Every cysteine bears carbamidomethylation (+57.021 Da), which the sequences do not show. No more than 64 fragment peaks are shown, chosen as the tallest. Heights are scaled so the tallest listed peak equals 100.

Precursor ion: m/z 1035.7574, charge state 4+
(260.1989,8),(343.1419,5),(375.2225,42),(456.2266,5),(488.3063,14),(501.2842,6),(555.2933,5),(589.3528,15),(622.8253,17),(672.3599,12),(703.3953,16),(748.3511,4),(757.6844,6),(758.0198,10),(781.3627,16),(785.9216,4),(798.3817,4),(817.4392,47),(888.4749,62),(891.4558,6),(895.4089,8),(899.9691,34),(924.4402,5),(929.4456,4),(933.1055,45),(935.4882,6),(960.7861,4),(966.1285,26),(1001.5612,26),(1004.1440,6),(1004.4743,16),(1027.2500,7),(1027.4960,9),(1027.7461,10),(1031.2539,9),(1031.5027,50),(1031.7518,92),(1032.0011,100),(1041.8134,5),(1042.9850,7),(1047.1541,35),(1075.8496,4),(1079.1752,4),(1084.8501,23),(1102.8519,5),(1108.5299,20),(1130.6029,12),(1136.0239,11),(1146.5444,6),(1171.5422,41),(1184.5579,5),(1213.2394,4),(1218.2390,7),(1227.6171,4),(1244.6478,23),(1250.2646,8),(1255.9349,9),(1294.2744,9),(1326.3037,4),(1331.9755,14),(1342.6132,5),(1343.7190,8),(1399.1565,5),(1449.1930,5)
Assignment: TLRPYDDKGNLEYYQNNWAPMNIVNELANNTLDIK
Estimated confidence: confident
Modifications: none | Elemental formula: C183H279N49O59S | Calculated mass: 4139.0058 Da | Precursor mass error: -1.3 ppm | Backbone bonds with an ion: 17 of 34 | Observed mass: 4139.000 Da | Stretches of unproven order: T1-N17, P20-M21
Peak labels:
* 260.1989 = y2
* 375.2225 = y3
* 488.3063 = y4
* 589.3528 = y5
* 703.3953 = y6
* 817.4392 = y7
* 888.4749 = y8
* 1001.5612 = y9
* 501.2842 = y9²⁺
* 1130.6029 = y10
* 1244.6478 = y11
* 622.8253 = y11²⁺
* 1343.7190 = y12
* 672.3599 = y12²⁺
* 785.9216 = y14²⁺
* 899.9691 = y16²⁺
* 935.4882 = y17²⁺
* 1042.9850 = b17²⁺
* 1136.0239 = b18²⁺
* 757.6844 = b18³⁺
* 1171.5422 = b19²⁺
* 781.3627 = b19³⁺
* 1342.6132 = b22²⁺
* 895.4089 = b22³⁺
* 1399.1565 = b23²⁺
* 933.1055 = b23³⁺
* 966.1285 = b24³⁺
* 1004.1440 = b25³⁺
* 1047.1541 = b26³⁺
* 1084.8501 = b27³⁺
* 1108.5299 = b28³⁺
* 1146.5444 = b29³⁺
* 1184.5579 = b30³⁺
* 1218.2390 = b31³⁺
* 1255.9349 = b32³⁺
* 1294.2744 = b33³⁺
* 1331.9755 = b34³⁺
* 1227.6171 = y11-NH3
* 891.4558 = y16-NH3²⁺
* 1031.2539 = p-H2O⁴⁺
* 1031.5027 = p-NH3⁴⁺
* 343.1419 = internal PMN
* 456.2266 = internal PMNI
* 555.2933 = internal PMNIV
* 758.0198 = b18³⁺ iso1
* 1004.4743 = b25³⁺ iso1
* 1031.7518 = p-NH3⁴⁺ iso1
* 1032.0011 = p-NH3⁴⁺ iso2

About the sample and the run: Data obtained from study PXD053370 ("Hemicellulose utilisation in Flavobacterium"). Sampled organism(s): Flavobacterium sp. F52. Sample details: strain: DSM2064 (UW101); material: whole cells; medium: minimal A medium with glucose. Digestion of the proteins employed trypsin. What were the spectra measured on? Orbitrap Fusion.